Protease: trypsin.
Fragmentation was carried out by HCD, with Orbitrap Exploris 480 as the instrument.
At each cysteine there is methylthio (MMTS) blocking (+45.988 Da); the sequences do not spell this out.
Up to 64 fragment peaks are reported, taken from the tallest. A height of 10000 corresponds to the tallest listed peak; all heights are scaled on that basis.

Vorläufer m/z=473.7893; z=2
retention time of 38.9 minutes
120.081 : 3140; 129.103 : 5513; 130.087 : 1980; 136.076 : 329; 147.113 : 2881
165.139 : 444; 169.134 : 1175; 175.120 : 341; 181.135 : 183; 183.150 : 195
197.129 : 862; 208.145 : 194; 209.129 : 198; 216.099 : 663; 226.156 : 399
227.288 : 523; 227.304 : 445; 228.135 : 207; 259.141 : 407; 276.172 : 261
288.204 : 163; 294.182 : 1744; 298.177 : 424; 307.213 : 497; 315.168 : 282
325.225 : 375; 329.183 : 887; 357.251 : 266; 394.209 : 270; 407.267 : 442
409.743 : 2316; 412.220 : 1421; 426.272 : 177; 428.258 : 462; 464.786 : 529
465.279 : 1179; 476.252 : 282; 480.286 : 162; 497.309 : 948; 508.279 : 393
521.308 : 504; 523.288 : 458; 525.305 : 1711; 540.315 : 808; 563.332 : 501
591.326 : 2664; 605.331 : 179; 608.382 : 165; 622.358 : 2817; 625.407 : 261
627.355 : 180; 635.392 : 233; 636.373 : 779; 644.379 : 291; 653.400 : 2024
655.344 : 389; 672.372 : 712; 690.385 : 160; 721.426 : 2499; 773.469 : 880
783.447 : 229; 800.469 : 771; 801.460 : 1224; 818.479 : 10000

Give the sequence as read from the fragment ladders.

The precursor, m/z 473.7893 with charge state 2+, has neutral mass 945.564 Da.

The y series goes from the C-terminus, and its starting value is water plus a proton (19.018):
y1 147.113: +128.095 = K
y2 294.182: +147.069 = F
y3 407.267: +113.085 = L/I
y4 521.308: +114.041 = N
y5 622.358: +101.050 = T
y6 721.426: +99.068 = V
y7 818.479: +97.053 = P
Between the last y ion and the whole peptide (MH+): 128.09 = K

b ions read from the N-terminal end; the starting point is a proton (1.007):
b2 226.156: +225.149 = a gap that may be K + P (this step gives no order)
b3 325.225: +99.069 = V
b4 426.272: +101.047 = T
b5 540.315: +114.043 = N
b6 653.400: +113.085 = L/I
b7 800.469: +147.069 = F
End of the b ladder to MH+ - H2O: 128.09 = K

KPVTNLFK matches; calculated mass 945.565 Da. These steps cannot tell L from I.

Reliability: firm, 99%
Interpreted peaks: 120.08 [immonium F]; 129.10 [y1-18]; 130.09 [y1-17]; 147.11 [y1]; 169.13 [int. PV-28]; 197.13 [int. PV]; 208.15 [b2-18]; 209.13 [b2-17]; 216.10 [int. TN]; 226.16 [b2]; 228.14 [int. NL]; 276.17 [y2-18]; 294.18 [y2]; 298.18 [int. PVT]; 307.21 [b3-18]; 315.17 [int. VTN]; 325.23 [b3]; 329.18 [int. TNL]; 407.27 [y3]; 409.74 [y7^2]; 412.22 [int. PVTN]; 426.27 [b4]; 464.79 [prec-18^2]; 465.28 [prec-17^2]; 476.25 [int. TNLF]; 521.31 [y4]; 523.29 [b5-17]; 525.31 [int. PVTNL]; 540.32 [b5]; 605.33 [y5-17]; 622.36 [y5]; 625.41 [a6]; 635.39 [b6-18]; 636.37 [b6-17]; 653.40 [b6]; 672.37 [int. PVTNLF]; 721.43 [y6]; 783.45 [b7-17]; 800.47 [b7]; 801.46 [y7-17]; 818.48 [y7]